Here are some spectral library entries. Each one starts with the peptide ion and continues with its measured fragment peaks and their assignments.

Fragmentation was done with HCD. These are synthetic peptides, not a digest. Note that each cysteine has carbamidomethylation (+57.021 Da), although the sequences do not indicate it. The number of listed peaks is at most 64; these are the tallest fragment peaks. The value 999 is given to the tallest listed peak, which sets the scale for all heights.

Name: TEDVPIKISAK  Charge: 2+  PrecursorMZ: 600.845
129.103	45	y1-H2O
130.086	17	y1-NH3
147.113	86	y1
150.268	25	?
150.283	11	?
185.092	23	?
187.108	39	int(DV-CO)
203.103	239	a2
215.104	18	int(DV)
218.150	41	y2
231.098	502	b2
245.077	10	int(ED)
305.182	96	y3
328.112	23	b3-H2O
339.238	35	int(PIK)
344.146	14	int(EDV)
346.125	927	b3
378.753	99	y7++
399.187	12	?
417.199	411	a4
418.267	60	y4
427.185	44	b4-H2O
428.288	210	y8++
445.194	484	b4
452.326	12	int(PIKI)
485.801	443	y9++
541.321	18	y10-H2O++
542.241	17	b5
546.363	45	y5
550.321	108	y10++
561.326	12	?
572.764	20	?
573.294	12	?
573.830	28	?
574.322	45	?
578.337	22	?
578.831	67	?
582.845	21	?
583.336	26	?
591.844	219	precursor-H2O++
596.661	21	?
596.785	17	?
597.269	11	?
604.952	15	?
605.076	23	?
605.570	12	?
610.390	30	int(PIKISA)
655.341	15	?
659.443	26	y6
738.482	35	y7-H2O
756.499	999	y7
840.529	12	?
855.567	98	y8
896.502	32	b8
897.519	12	?
970.594	264	y9
983.543	16	b9
1054.594	37	?
1072.599	14	?
Probability: 0.99